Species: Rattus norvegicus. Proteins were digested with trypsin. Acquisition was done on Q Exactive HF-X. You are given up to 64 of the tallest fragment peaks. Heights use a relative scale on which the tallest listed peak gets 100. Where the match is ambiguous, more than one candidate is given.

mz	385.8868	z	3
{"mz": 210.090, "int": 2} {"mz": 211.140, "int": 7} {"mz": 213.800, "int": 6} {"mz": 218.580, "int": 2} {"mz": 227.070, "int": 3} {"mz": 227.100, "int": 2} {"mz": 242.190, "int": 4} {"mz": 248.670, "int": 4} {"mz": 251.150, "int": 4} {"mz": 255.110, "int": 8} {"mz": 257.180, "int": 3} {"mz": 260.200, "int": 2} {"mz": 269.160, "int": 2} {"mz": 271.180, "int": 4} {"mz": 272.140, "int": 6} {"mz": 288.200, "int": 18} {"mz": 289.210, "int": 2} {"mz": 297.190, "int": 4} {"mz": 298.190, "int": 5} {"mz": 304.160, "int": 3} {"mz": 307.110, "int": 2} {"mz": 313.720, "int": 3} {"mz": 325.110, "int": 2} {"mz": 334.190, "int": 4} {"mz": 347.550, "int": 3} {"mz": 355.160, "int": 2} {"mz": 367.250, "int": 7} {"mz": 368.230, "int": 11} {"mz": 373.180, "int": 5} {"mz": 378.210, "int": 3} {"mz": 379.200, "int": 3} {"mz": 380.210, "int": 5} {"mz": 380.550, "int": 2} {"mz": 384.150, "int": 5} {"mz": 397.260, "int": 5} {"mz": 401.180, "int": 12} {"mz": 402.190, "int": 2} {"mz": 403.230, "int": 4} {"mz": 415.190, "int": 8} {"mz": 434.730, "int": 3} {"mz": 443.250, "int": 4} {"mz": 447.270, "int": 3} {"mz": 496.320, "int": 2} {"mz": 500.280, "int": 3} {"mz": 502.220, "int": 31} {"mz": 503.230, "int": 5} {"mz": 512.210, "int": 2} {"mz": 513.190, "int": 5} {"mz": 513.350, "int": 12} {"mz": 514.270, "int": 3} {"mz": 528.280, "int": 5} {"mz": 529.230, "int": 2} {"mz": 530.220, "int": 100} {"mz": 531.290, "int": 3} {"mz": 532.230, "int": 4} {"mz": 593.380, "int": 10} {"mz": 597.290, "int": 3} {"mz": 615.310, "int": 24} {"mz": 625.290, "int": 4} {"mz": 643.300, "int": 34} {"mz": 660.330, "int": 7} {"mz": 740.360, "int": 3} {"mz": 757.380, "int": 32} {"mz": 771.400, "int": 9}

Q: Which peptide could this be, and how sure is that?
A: DREELKPIR [99%]

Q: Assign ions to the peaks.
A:
y4-NH3^2 248.670
b2-NH3 255.110
y4^2 257.180
y2-NH3 271.180
b2 272.140
y2 288.200
y5^2 313.720
y3-NH3 368.230
a3 373.180
p-NH3^3 380.210
b3-NH3 384.150
b3 401.180
internal REE 415.190
b7^2 434.730
y4-NH3 496.320
b4-H2O 512.210
b4-NH3 513.190
y4 513.350
internal REEL 528.280
b4 530.220
a5 615.310
b5-H2O 625.290
b5 643.300
b6 771.400